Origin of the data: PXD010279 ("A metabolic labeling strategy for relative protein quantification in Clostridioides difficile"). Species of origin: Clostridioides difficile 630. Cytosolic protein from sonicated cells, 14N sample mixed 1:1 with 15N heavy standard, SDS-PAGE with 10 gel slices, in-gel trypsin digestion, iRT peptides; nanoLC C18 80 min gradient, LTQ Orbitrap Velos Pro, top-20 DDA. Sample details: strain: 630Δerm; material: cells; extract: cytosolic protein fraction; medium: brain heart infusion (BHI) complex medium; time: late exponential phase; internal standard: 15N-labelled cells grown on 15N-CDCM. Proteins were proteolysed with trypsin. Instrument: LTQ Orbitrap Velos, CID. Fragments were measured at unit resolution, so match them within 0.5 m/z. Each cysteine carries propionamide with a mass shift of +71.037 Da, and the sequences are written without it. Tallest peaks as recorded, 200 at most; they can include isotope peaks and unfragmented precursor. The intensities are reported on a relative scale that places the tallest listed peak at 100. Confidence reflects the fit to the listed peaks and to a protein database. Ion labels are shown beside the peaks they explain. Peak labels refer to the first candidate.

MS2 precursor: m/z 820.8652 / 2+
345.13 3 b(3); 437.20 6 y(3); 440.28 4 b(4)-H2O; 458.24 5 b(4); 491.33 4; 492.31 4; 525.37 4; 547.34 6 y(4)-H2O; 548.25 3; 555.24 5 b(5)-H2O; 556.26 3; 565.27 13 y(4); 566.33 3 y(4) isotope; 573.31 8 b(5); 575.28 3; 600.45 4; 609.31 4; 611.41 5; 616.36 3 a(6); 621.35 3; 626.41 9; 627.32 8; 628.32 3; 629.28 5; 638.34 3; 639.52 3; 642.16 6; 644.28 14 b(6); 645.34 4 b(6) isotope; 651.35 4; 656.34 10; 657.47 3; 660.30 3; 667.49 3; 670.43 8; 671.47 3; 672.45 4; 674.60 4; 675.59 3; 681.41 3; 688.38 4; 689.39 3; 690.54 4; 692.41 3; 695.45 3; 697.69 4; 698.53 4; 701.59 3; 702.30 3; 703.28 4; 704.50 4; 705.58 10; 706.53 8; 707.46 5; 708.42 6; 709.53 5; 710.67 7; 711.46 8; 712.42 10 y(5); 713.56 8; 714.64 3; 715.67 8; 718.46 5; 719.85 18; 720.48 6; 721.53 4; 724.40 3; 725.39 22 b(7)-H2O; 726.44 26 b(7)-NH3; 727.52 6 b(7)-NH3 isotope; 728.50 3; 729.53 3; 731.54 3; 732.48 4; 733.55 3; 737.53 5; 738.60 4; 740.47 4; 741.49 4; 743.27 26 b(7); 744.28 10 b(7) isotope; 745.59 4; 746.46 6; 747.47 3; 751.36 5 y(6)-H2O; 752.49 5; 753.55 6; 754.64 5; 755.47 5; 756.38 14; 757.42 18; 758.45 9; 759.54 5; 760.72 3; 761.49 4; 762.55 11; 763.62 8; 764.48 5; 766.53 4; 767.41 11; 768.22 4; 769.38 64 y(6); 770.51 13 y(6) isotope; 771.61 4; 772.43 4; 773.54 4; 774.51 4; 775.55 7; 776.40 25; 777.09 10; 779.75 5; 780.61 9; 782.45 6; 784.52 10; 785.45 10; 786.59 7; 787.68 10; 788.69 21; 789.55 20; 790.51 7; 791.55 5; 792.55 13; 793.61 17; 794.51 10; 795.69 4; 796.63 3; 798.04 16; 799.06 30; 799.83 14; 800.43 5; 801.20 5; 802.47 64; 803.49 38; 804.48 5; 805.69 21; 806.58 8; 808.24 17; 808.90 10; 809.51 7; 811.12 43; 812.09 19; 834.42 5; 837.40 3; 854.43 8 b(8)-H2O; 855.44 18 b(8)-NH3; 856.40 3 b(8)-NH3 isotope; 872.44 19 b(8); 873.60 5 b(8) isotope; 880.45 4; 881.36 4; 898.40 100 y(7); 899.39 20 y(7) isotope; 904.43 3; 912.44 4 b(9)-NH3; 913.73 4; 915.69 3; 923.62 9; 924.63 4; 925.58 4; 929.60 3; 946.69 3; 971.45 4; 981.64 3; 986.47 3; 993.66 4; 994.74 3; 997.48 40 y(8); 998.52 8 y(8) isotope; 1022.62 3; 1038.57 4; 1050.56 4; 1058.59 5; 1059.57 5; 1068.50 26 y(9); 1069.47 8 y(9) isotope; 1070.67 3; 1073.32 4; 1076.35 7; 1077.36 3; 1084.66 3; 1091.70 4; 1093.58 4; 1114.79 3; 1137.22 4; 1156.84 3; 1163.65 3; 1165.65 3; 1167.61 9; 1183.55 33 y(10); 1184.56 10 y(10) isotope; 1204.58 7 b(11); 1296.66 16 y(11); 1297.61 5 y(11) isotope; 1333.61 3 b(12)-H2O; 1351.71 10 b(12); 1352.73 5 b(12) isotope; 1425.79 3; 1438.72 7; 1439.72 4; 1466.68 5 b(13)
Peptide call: NTELDAVEGM[+15.9949]QFDR
Match probability: 99%
Alternative assignments: nothing close
Mods: oxidation on M10; Chemical formula: C67H105N19O27S; Monoisotopic mass: 1639.7148 Da; Matched intensity: 36%; Backbone bonds with an ion: 11 of 13; Protein's organism: Clostridioides difficile; Observed mass: 1639.716 Da; Specificity: one end was not made by the enzyme; Order taken from the database: N1-E3